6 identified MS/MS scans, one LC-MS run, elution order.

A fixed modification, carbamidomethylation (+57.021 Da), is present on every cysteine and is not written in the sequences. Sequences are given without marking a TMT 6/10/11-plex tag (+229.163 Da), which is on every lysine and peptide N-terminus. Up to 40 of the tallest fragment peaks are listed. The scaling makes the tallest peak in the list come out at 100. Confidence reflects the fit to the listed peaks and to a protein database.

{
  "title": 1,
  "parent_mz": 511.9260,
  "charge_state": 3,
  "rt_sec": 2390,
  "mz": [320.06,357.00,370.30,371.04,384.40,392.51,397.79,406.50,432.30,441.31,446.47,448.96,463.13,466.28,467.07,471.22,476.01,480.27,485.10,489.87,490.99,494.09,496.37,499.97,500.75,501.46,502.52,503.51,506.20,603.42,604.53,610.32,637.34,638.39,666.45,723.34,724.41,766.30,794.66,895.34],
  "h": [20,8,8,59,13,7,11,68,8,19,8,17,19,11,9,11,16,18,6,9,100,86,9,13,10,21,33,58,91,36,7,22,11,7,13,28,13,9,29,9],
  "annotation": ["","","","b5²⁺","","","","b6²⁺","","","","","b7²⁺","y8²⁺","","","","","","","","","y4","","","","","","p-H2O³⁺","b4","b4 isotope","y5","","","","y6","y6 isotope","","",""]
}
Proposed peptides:
1) SSAQHALNSM[Oxidation]SR, fairly confident
Chemical formula: C58[13C]4H105N20[15N]O22S; Theoretical neutral mass: 1532.7568 Da; From protein: C-X-C chemokine receptor type 4 (Cxcr4, P70658); Position in protein: 318-329

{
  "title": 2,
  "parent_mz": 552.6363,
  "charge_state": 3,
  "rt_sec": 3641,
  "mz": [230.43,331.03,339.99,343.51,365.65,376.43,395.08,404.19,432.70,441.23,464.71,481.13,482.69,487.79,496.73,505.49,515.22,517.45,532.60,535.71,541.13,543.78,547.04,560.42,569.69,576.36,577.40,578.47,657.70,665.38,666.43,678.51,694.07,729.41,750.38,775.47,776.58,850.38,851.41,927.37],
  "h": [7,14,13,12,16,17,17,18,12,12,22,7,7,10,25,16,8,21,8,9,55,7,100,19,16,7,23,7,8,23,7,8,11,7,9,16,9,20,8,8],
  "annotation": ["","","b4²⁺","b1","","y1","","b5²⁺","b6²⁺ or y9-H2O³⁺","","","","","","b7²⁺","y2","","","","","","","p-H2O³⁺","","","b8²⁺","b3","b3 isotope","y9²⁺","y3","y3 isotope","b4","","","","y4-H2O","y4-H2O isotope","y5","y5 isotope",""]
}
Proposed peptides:
1) IPHTQGQCEK, confident
Chemical formula: C65[13C]8H120N18[15N]2O21S; Theoretical neutral mass: 1654.8867 Da

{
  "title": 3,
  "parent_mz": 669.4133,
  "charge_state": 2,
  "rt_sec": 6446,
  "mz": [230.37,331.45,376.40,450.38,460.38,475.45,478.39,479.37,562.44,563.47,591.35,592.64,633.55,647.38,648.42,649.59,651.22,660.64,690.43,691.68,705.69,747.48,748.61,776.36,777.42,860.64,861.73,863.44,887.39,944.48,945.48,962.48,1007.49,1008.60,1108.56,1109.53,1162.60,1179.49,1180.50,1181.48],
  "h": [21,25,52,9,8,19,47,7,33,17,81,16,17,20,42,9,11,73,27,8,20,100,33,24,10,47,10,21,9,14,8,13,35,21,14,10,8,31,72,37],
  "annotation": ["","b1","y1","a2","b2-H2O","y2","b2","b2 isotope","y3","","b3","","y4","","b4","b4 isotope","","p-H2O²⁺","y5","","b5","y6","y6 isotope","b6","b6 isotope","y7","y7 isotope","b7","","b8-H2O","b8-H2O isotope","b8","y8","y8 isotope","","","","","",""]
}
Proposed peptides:
1) TFLGGASVK, confident
Chemical formula: C56[13C]8H106N12[15N]2O16; Theoretical neutral mass: 1336.8120 Da; From protein: Mesothelin (Msln, Q61468); Position in protein: 500-508

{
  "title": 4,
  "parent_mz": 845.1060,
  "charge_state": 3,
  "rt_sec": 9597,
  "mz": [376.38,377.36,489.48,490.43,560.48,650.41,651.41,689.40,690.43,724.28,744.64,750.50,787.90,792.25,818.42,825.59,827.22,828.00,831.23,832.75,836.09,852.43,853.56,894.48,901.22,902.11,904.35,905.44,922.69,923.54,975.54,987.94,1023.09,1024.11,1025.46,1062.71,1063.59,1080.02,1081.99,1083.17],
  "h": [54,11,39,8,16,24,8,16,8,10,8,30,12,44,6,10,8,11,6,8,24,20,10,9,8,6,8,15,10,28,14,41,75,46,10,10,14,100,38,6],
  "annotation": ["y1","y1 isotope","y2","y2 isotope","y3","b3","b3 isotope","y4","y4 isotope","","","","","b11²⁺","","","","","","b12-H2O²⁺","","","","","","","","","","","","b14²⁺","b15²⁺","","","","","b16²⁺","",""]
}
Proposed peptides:
1) EYQPFSLQCEAVYEALK, confident
Chemical formula: C110[13C]8H179N23[15N]2O34S; Theoretical neutral mass: 2532.2976 Da; From protein: Integrin alpha-5 (Itga5, P11688); Position in protein: 953-969

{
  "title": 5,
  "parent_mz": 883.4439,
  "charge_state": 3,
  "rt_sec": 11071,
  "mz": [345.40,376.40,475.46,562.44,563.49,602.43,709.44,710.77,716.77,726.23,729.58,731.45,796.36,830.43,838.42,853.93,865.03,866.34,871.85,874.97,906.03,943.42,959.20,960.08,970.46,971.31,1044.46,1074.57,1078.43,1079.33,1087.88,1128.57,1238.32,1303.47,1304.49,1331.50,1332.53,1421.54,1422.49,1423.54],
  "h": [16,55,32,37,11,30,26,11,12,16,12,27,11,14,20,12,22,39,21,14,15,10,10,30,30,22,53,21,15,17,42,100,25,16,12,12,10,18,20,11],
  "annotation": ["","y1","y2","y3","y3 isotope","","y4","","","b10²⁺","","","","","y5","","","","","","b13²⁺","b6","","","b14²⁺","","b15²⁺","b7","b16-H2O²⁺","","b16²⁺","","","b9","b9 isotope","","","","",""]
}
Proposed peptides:
1) LVWEDAMTQFCEAEFSVK, fairly confident
Chemical formula: C114[13C]8H184N24[15N]2O35S2; Theoretical neutral mass: 2647.3068 Da

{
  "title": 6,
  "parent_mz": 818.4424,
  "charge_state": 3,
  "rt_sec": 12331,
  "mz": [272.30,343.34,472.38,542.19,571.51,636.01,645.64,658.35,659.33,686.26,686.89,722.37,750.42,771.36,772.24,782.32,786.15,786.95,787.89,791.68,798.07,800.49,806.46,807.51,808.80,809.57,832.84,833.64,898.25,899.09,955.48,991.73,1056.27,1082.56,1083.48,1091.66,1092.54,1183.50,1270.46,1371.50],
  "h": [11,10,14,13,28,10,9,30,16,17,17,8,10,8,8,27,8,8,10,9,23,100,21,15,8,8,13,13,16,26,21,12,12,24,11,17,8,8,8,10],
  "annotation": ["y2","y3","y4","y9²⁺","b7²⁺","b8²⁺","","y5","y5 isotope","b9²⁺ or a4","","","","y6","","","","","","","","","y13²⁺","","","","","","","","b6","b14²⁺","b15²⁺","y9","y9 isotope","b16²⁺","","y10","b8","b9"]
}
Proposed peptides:
1) GLWQQLWETPTLLWEAPR, confident
Chemical formula: C114[13C]4H174N27[15N]O29; Theoretical neutral mass: 2452.3106 Da; From protein: Lipase maturation factor 2 (Lmf2, Q8C3X8); Position in protein: 52-69

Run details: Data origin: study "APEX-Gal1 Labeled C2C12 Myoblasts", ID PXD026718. The biological source of the sample is Mus musculus. Experimental condition: strain: C2C12; material: myoblast cells; treatment: APEX-galectin-1 proximity labeling; extract: streptavidin enrichment of biotinylated proteins. Proteins were digested with trypsin. Instrument and fragmentation method: Orbitrap Fusion, CID. Fragments were measured at unit resolution, so match them within 0.5 m/z.